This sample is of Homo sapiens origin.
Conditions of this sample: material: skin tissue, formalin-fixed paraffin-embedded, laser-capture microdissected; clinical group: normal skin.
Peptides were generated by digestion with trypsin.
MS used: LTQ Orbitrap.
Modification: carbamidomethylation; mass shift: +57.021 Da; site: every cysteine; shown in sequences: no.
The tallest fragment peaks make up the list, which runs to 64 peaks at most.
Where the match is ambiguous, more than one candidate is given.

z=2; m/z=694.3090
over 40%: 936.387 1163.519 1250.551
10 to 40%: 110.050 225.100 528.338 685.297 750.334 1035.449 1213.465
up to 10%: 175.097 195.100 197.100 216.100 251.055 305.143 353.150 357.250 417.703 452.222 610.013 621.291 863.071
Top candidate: HSQVGQ[Deamidated]EQSSGSR - fairly high, 95%
Mods: deamidation on Q6
Error: -6.4 ppm
Intensity explained: 72%
Stretches of unproven order: G5-Q6, Q8-R13
Fragment matches: a2 (197.100), b2 (225.100), b3 (353.150), b4 (452.222), y6 (621.291), p-H2O++ (685.297), y7 (750.334), y9 (936.387), y11 (1163.519), y12 (1250.551)